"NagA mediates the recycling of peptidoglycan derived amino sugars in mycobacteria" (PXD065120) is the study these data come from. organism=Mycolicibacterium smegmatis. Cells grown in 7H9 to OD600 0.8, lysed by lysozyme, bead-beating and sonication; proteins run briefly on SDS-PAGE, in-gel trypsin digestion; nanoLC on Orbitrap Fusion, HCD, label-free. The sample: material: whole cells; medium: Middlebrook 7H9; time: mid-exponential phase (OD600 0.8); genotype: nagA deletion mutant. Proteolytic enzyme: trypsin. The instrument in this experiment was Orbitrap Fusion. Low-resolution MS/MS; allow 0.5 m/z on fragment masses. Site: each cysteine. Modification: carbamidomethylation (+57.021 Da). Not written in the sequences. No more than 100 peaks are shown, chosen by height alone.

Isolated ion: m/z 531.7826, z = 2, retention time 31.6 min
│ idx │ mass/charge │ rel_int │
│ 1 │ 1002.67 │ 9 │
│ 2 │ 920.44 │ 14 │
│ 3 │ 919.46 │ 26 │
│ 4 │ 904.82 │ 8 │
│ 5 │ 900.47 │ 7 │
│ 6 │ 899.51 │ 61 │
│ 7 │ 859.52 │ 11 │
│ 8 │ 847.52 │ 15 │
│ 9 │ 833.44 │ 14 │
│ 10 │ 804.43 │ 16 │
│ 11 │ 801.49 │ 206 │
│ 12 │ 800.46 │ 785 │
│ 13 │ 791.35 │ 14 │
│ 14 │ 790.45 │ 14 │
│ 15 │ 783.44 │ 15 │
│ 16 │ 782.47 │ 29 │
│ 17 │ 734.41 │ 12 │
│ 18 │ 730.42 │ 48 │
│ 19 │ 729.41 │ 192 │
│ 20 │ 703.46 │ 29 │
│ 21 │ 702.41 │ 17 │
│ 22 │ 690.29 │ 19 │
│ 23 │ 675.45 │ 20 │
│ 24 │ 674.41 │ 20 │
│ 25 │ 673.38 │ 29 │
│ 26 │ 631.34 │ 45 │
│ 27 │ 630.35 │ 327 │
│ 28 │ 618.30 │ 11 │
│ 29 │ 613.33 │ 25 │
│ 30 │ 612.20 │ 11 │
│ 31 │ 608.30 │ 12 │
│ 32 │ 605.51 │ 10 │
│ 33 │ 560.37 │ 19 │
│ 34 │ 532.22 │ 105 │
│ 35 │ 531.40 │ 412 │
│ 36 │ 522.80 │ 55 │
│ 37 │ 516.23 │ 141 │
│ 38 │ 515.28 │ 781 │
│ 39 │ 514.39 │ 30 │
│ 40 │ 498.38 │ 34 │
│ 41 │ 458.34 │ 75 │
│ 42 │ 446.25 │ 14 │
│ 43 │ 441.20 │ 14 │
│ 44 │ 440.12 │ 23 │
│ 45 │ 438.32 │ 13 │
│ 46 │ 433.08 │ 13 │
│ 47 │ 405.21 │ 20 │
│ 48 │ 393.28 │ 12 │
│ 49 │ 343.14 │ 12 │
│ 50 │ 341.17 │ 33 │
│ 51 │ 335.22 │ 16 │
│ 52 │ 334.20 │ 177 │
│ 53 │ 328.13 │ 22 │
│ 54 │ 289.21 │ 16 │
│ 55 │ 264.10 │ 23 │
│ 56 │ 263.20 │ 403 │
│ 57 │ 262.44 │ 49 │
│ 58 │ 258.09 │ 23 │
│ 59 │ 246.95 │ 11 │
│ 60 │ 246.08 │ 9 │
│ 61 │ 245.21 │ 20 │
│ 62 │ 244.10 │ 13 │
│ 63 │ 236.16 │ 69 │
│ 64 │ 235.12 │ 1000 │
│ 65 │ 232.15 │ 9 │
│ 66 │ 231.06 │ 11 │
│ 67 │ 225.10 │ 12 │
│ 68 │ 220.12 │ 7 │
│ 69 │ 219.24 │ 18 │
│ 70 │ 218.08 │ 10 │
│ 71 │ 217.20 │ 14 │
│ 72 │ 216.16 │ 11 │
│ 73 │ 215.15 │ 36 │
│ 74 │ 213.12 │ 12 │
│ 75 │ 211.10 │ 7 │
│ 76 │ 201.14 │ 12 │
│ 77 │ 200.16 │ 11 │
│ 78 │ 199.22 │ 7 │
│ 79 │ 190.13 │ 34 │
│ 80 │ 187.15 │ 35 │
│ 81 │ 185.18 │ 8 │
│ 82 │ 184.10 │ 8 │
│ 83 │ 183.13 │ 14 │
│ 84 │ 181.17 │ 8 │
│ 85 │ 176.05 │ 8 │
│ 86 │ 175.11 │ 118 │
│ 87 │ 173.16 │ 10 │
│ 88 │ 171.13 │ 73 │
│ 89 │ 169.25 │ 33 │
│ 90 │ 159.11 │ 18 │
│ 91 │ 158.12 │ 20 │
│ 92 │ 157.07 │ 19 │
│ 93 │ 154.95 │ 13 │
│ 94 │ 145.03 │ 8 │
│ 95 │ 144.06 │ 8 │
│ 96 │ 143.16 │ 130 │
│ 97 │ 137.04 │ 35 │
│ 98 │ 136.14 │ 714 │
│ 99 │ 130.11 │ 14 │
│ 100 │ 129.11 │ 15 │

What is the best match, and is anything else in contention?
YVAVDGPVSR (99%)

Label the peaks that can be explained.
ion	m/z
y1 +R	175.11
y4 +PVS	458.34
y5 +G	515.28
y5^2+	258.09
y6 +D	630.35
y7 +V	729.41
y8 +A	800.46
y9 +V	899.51
b2 +YV	263.20
b3 +A	334.20
b8	801.49
y1-NH3	158.12
y5-NH3	498.38
y6-NH3	613.33
y8-H2O	782.47
a2	235.12
prec-H2O^2+	522.80
y5 isotope	516.23
y6 isotope	631.34
y7 isotope	730.42
y9 isotope	900.47

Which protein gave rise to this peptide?
Pyridoxamine 5'-phosphate oxidase-related, FMN-binding protein (MSMEI_5565, I7FL29), residues 78 to 87.